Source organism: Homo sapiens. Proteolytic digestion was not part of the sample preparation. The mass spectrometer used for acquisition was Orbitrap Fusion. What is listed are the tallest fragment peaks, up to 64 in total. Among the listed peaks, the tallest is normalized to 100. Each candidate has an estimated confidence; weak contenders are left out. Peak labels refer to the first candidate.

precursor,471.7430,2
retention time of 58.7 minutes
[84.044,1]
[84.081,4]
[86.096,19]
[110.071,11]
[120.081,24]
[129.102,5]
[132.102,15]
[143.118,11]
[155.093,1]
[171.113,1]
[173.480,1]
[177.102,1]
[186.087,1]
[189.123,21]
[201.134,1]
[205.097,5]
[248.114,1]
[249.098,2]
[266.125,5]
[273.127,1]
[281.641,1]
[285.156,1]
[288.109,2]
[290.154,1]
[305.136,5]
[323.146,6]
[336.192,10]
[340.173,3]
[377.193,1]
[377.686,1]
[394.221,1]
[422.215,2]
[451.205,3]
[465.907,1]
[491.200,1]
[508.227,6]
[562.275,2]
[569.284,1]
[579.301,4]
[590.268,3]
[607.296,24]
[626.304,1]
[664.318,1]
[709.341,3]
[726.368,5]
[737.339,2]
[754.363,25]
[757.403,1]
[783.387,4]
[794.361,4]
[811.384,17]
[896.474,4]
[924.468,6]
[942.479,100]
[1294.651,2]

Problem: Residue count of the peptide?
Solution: Number of residues: 9.

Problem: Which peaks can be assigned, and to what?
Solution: [(84.044, "Imm-Q-NH3"), (86.096, "Imm-L/I"), (110.071, "Imm-H"), (120.081, "Imm-F"), (132.102, "y1"), (171.113, "y2-H2O"), (177.102, "int(FG-CO)"), (186.087, "b2"), (189.123, "y2"), (205.097, "int(FG)"), (266.125, "int(QH)"), (285.156, "int(QGV)"), (305.136, "b3-H2O"), (323.146, "b3"), (336.192, "y3"), (377.686, "b7²⁺"), (422.215, "int(HQGV)"), (451.205, "b4"), (491.200, "b5-NH3"), (508.227, "b5"), (579.301, "a6"), (590.268, "b6-NH3"), (607.296, "b6"), (726.368, "a7"), (737.339, "b7-NH3"), (754.363, "b7"), (757.403, "y7"), (783.387, "a8"), (794.361, "b8-NH3"), (811.384, "b8"), (942.479, "prec")]

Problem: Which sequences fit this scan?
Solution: GQHQGVFGL
ID confidence: secure